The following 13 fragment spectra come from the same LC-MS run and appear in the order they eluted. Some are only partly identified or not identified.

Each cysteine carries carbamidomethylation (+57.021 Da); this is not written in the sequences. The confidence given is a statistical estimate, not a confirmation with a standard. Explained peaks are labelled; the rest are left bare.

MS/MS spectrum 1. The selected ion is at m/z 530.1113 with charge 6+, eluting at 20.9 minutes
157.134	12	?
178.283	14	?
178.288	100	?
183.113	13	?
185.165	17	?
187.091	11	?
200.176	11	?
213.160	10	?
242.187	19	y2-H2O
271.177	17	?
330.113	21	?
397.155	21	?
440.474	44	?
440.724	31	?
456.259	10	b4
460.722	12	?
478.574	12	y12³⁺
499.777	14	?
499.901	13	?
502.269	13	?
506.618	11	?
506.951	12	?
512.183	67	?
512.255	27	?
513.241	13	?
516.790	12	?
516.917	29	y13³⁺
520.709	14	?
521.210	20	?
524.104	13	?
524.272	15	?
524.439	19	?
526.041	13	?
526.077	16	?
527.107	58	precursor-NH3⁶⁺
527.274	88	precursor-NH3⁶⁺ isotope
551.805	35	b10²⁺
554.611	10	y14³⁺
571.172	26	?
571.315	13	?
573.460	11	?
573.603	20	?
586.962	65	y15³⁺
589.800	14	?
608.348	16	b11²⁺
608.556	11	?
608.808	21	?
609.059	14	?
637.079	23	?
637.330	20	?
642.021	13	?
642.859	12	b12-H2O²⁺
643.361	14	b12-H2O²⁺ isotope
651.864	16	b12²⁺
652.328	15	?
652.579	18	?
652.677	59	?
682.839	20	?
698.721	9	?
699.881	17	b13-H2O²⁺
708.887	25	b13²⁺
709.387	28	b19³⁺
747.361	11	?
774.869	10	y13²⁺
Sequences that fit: {"LRDALPEHVAISNPLDLRDDASSEHYIK at M+1": "80%"}

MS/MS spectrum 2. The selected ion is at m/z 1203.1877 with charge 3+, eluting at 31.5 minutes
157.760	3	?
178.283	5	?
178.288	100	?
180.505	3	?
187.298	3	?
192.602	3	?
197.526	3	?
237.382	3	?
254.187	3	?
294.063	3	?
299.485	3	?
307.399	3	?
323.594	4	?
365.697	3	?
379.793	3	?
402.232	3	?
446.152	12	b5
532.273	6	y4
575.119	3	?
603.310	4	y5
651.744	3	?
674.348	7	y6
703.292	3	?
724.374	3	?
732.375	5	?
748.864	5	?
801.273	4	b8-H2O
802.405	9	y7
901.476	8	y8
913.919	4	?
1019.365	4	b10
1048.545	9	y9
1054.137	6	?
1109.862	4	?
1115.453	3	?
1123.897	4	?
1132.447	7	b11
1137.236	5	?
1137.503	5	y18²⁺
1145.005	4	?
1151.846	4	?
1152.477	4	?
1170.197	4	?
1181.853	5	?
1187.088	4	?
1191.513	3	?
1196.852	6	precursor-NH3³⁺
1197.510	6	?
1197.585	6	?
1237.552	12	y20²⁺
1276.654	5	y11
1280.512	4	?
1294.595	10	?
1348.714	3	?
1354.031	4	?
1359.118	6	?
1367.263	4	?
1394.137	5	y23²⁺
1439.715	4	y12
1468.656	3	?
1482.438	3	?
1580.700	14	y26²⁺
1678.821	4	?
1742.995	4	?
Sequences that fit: {"SGADDPEM[Oxidation]AEIAEECKQECYDLFVQAAQQEK at M+2": "85%"}

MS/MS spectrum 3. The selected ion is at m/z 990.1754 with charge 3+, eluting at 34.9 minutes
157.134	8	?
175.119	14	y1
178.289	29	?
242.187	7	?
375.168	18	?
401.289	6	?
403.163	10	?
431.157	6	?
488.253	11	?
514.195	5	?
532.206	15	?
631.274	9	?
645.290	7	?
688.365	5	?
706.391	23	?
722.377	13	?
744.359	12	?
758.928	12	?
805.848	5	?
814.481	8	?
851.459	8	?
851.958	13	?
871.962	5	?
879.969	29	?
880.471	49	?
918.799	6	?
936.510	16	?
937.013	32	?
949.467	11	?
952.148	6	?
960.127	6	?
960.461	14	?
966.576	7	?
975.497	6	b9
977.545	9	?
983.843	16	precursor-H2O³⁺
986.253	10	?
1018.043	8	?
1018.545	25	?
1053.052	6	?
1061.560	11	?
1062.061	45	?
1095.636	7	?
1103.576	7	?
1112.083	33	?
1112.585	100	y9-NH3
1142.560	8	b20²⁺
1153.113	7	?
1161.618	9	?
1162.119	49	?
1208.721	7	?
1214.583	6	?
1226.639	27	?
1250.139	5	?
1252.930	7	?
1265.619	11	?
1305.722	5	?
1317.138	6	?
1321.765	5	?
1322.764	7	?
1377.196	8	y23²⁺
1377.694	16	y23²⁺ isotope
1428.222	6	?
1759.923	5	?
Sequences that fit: {"TIM[Oxidation]EGQSIVNVDEIHRAARFFYQAR at M+1": "45%"}

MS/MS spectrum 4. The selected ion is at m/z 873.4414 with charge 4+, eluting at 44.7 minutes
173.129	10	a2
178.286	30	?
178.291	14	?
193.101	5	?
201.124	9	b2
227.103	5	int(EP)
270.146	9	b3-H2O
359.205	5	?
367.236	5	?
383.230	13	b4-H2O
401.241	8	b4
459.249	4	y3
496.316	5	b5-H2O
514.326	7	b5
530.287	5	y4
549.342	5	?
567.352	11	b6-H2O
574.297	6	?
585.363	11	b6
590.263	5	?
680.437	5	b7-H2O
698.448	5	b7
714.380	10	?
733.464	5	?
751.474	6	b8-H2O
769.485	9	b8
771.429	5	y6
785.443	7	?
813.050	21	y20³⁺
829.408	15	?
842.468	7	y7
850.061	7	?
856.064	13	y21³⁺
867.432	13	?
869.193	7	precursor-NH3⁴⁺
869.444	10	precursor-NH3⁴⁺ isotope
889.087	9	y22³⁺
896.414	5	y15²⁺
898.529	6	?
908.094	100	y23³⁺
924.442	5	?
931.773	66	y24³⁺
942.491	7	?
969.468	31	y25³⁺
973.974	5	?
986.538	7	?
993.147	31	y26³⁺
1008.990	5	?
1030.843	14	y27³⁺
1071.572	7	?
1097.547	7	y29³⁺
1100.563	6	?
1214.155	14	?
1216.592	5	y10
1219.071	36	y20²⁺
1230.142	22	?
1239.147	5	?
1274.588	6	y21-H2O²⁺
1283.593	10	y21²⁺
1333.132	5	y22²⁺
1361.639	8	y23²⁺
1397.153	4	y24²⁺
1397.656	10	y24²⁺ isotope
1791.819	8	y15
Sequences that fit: {"SLSILAIAGVEPYQEKPGEEYMNEAQLAHFR": "99%"}

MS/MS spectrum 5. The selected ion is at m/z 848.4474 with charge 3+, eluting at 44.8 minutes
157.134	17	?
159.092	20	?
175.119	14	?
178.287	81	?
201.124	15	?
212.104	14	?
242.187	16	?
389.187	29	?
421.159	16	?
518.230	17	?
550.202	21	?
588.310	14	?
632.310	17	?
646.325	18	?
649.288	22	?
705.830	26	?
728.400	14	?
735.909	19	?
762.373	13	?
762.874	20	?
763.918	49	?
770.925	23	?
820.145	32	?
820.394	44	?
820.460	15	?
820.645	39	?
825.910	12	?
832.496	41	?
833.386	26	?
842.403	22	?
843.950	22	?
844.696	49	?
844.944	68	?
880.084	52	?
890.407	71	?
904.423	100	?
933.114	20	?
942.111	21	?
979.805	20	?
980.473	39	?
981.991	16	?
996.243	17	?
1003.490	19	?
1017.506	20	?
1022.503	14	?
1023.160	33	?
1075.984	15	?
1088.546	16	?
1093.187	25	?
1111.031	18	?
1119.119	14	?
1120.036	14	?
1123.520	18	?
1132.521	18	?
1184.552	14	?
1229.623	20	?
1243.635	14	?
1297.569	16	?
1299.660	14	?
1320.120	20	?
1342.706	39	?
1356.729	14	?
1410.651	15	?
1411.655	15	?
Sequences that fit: no reliable match

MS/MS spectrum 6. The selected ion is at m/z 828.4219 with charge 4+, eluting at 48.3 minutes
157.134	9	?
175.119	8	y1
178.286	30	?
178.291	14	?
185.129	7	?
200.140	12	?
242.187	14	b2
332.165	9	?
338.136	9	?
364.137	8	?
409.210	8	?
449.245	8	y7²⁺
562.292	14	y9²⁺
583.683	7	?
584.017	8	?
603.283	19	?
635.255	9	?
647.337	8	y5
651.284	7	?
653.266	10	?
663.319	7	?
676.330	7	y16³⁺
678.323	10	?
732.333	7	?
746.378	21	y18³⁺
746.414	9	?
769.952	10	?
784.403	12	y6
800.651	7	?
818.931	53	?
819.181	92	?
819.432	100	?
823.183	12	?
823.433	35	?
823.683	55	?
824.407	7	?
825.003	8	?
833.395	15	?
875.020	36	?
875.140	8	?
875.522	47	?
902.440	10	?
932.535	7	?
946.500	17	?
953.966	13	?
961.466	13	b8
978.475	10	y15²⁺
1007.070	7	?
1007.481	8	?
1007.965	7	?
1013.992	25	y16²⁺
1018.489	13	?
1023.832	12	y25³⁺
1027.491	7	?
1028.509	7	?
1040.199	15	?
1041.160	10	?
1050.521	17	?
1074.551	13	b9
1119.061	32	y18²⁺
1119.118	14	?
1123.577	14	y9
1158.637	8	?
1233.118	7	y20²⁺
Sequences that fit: {"LKNDFDLDLPIAEW[Dioxidation]LDKEPELHEETLR": "35%"}

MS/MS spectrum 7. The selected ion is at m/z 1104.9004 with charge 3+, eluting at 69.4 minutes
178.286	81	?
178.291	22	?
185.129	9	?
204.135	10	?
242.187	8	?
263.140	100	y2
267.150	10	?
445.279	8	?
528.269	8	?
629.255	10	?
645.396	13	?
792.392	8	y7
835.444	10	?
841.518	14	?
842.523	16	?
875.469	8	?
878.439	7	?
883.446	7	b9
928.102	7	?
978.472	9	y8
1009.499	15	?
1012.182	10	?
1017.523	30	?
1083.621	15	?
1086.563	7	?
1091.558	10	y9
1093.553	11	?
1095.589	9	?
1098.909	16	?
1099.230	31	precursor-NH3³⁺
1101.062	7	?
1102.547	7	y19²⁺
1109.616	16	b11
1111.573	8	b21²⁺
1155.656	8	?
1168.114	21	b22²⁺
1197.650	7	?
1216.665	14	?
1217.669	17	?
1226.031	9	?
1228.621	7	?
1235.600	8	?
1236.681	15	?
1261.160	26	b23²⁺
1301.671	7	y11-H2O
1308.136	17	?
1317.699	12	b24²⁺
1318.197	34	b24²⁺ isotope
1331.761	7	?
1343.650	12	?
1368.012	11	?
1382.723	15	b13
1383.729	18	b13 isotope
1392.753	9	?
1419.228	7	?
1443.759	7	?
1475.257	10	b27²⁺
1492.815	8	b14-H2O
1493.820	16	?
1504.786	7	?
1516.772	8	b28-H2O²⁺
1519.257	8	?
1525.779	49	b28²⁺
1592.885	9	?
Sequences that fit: {"ASFALQGAHLLSWKPAGEEEVLWLSNNTPF": "90%"}

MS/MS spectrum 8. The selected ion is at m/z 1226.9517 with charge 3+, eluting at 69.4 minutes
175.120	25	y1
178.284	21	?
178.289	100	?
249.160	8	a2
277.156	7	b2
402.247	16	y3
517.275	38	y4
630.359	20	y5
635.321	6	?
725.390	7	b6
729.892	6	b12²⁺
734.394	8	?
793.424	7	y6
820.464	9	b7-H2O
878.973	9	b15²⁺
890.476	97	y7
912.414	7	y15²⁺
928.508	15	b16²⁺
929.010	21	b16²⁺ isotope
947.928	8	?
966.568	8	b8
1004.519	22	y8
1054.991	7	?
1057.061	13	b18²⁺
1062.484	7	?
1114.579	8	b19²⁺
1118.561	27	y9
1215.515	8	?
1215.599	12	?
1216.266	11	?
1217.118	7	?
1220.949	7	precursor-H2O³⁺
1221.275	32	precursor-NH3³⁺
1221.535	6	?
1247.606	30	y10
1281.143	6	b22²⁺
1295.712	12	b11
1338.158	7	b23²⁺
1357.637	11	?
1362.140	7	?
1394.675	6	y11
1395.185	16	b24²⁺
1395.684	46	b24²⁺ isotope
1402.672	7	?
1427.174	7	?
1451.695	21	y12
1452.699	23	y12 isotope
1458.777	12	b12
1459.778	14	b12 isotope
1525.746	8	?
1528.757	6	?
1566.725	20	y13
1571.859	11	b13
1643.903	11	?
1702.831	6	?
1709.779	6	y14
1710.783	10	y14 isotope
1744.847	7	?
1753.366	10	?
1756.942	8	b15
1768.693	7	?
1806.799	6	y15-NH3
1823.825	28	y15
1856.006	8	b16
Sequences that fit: {"YLSFLTLKPTMYIANVNE[Methyl]DGFENNPYLDQVR": "90%"}

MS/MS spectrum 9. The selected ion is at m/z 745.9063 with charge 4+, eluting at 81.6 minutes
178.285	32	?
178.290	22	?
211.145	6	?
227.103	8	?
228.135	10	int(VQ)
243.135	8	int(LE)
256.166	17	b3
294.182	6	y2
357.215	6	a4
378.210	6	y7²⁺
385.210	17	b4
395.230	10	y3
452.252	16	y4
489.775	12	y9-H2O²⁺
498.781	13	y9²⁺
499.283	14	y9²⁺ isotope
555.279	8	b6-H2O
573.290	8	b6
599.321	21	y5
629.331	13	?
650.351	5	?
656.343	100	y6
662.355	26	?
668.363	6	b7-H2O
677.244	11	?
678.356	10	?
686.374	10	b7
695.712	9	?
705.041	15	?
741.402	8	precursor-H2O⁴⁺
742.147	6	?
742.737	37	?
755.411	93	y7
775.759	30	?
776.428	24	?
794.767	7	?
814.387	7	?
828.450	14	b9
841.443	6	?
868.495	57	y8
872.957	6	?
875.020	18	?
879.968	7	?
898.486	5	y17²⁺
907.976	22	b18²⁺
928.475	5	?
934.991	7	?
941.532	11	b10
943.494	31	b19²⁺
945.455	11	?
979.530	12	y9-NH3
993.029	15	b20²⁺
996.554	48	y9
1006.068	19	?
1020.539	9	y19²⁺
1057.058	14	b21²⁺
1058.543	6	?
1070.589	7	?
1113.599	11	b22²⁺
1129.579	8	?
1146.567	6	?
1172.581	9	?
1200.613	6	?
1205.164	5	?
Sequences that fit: {"AALESTLAAITE[Methyl]SLKEGDAVQLVGFGTFK": "75%", "AALESTLAAITESLKE[Methyl]GDAVQLVGFGTFK": "5%"}
The site of the modification is ambiguous.

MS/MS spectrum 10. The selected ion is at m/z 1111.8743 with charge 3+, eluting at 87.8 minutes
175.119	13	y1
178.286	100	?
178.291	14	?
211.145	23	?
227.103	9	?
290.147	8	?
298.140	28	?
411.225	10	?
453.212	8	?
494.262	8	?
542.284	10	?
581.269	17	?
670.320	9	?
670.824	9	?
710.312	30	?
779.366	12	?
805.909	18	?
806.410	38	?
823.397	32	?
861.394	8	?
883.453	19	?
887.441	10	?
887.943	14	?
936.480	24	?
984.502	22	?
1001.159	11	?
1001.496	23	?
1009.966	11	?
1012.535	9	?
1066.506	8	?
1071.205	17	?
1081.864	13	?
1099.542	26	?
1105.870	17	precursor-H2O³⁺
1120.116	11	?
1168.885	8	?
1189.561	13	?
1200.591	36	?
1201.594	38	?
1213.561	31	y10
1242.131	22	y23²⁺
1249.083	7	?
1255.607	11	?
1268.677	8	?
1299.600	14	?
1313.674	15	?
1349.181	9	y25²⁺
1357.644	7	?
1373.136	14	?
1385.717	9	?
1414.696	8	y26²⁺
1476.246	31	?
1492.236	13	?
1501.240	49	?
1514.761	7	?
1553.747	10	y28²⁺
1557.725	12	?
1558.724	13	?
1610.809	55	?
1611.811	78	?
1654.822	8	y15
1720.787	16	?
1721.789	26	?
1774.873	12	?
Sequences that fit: {"QVDYMDVSTQQVVSVGASLIPFLEHDDANR": "60%"}

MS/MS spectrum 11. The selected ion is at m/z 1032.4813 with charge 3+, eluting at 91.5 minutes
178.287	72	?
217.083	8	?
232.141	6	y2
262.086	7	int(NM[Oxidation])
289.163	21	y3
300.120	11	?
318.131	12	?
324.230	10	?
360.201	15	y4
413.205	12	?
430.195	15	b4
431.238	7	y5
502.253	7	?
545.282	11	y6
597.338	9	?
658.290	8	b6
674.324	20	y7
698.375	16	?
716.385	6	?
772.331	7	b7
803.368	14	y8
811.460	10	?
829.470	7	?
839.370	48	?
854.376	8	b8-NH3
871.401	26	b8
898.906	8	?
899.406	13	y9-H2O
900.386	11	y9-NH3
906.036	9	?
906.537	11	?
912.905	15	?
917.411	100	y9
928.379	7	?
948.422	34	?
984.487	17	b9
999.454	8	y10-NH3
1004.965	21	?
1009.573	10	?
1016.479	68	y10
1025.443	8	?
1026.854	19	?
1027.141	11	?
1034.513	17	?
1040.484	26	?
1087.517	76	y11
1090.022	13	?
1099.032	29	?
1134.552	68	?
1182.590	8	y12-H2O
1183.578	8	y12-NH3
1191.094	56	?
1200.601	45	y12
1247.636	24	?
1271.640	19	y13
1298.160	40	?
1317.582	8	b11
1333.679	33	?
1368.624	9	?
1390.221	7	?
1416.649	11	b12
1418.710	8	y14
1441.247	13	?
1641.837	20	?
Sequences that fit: {"LSNDPMNVIDW[Dioxidation]VNM[Oxidation]FALAVNEENAAGGR": "85%"}

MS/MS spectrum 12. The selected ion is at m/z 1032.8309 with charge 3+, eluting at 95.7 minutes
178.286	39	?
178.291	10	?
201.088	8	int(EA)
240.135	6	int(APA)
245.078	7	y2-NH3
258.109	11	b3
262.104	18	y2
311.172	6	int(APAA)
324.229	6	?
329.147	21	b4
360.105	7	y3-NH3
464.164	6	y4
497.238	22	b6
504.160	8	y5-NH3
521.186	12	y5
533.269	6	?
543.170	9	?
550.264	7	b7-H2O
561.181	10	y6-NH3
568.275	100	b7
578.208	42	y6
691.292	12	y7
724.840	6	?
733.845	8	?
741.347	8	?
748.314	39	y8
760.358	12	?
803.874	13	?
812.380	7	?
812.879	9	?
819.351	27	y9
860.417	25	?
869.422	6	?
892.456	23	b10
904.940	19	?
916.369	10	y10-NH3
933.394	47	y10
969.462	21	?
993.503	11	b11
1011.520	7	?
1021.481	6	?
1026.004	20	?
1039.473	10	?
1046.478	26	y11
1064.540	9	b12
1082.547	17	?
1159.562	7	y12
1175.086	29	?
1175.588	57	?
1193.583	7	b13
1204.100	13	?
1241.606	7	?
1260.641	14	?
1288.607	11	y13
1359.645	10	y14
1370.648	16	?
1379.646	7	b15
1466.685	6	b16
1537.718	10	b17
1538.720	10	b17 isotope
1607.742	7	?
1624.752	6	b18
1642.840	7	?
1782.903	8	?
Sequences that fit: {"AGEAPAAPQVTAEDASASLAELLNAGLGGSDNE": "99%"}

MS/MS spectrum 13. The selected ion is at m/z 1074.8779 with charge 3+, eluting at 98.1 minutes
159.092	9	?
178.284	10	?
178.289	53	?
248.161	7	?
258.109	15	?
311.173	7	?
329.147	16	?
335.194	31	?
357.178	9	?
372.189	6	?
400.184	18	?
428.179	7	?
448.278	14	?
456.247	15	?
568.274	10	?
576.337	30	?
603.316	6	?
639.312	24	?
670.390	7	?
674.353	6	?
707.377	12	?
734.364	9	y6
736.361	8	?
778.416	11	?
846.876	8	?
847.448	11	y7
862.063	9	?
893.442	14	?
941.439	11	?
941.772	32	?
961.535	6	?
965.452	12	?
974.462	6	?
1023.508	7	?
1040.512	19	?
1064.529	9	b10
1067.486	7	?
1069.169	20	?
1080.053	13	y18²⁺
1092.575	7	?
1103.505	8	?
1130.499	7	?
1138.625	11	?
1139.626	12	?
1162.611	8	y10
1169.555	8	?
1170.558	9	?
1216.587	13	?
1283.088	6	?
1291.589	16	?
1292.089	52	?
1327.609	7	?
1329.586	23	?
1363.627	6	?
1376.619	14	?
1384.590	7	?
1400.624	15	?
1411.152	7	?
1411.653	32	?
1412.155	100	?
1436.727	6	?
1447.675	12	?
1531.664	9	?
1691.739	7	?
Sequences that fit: {"SGIEVLSSYQPQQQ[Deamidated]LQCLAMLIQCSLAR": "15%", "SGIEVLSSYQPQQQLQ[Deamidated]CLAMLIQCSLAR": "15%", "SGIEVLSSYQPQQ[Deamidated]QLQCLAMLIQCSLAR": "15%", "SGIEVLSSYQPQ[Deamidated]QQLQCLAMLIQCSLAR": "10%"}
The site of the modification is ambiguous.

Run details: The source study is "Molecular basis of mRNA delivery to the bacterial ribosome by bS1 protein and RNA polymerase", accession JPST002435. The specimen is from Escherichia coli. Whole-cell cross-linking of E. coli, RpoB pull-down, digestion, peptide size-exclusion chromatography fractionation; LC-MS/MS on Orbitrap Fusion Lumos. Recorded for this sample: fraction: peptide SEC fraction 6. Peptides were generated by digestion with trypsin. Which instrument and fragmentation? Orbitrap Fusion Lumos and HCD.